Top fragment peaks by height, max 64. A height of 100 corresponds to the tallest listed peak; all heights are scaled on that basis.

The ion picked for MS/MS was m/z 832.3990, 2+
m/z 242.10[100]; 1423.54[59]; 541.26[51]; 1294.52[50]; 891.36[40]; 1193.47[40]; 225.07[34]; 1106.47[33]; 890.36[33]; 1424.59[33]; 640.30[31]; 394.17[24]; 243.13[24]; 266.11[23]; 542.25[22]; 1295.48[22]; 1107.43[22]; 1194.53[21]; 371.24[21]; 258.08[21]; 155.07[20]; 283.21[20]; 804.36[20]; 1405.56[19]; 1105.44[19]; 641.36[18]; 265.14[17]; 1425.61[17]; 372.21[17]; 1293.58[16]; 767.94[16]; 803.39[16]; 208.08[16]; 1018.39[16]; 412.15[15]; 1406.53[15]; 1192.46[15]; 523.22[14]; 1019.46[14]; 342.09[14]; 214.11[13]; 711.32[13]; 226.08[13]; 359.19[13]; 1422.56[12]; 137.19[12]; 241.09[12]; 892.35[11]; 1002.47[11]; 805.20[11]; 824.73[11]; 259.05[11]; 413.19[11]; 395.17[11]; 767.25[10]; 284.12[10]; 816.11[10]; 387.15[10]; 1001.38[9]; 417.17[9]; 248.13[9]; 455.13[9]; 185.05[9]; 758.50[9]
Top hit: LQETSSQSYVEEQK[Label:13C(6)15N(2)], 99%
Modified residues: a heavy SILAC label on K14
Precursor error: +0.4 ppm
Share of listed intensity explained: 48%
Cleavages seen: 12 of 13
Stretches of unproven order: L1-Q2
Identified fragments:
242.10  b2+
541.26  y4+
225.07  b2-NH3+
1106.47  b10-NH3+
890.36  y7+
640.30  y5+
394.17  y3-H2O+
266.11  y2-NH3+
1107.43  b10-NH3+ M+1
371.24  b3+
155.07  y1+
283.21  y2+
1405.56  y12-NH3+
1105.44  y9+
265.14  y2-H2O+
1293.58  y11+
803.39  y6+
1018.39  y8+
412.15  y3+
1406.53  y12-NH3+ M+1
1192.46  y10+
523.22  y4-H2O+
214.11  a2+
1422.56  y12+
1001.38  y8-NH3+
455.13  b4-NH3+

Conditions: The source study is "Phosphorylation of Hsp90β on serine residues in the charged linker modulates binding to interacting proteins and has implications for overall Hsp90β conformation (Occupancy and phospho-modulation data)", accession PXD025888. The specimen is from Homo sapiens. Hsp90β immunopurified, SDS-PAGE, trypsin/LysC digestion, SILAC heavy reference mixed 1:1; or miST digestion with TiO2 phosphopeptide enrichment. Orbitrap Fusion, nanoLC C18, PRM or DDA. Mass spectrometer used: Orbitrap Fusion. Expect fragment mass errors of up to 0.5 m/z.